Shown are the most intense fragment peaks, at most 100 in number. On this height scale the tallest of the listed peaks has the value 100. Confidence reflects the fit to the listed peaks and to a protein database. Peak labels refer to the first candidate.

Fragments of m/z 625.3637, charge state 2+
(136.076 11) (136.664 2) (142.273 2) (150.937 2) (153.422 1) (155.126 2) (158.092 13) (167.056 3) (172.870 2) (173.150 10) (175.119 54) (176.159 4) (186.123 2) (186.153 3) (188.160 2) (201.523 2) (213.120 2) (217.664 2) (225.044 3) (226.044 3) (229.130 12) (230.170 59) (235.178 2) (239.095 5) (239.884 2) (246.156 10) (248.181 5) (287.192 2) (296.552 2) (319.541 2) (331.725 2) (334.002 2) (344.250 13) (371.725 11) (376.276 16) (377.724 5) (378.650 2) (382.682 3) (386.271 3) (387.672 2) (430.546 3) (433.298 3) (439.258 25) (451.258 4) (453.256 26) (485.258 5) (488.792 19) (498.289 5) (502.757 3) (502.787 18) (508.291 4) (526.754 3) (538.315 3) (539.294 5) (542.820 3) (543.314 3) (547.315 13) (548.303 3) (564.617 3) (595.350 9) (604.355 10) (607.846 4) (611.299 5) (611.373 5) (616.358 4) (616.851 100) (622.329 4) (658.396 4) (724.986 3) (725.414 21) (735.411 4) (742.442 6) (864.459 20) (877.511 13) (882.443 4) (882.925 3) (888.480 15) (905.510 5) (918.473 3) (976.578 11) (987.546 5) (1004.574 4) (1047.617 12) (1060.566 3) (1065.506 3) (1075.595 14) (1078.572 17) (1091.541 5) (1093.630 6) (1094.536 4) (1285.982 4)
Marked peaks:
| m/z | ion |
|---|---|
| 136.076 | Imm-Y |
| 158.092 | y1-NH3 |
| 175.119 | y1 |
| 229.130 | y2-NH3 |
| 230.170 | whole tag |
| 246.156 | y2 |
| 371.725 | b4++ |
| 386.271 | b1 |
| 453.256 | b5++ |
| 498.289 | b2-NH3 |
| 502.787 | b6++ |
| 508.291 | y4 |
| 538.315 | b7++ |
| 611.373 | b3-NH3 |
| 616.358 | precursor-H2O++ |
| 616.851 | precursor-NH3++ |
| 622.329 | y5 |
| 725.414 | b4-NH3 |
| 735.411 | y6 |
| 742.442 | b4 |
| 864.459 | y7 |
| 877.511 | a5 |
| 888.480 | b5-NH3 |
| 905.510 | b5 |
| 976.578 | a6 |
| 987.546 | b6-NH3 |
| 1004.574 | b6 |
ID: [TMT6plex]-RELNYVAR (near certain, 99%)
Theoretical neutral mass: 1248.7142 Da
Mass error: -1.0 ppm
Matched intensity: 58%
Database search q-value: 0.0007
Protein match: Bis(5'-nucleosyl)-tetraphosphatase [asymmetrical] (NUDT2, P50583)
Location: 78-85
Neutral mass: 1248.713 Da
Residues the ladder does not order: none

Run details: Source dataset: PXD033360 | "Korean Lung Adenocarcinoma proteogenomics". The sample material stems from Homo sapiens. Sample details: material: lung tissue; clinical group: never-smoker lung adenocarcinoma without EGFR or ALK alteration; extract: tryptic peptides, high-pH reversed-phase fraction, global proteome; fraction: 12. Peptides were generated by digestion with trypsin. Mass spectrometer: Q Exactive. Fragmentation method: HCD.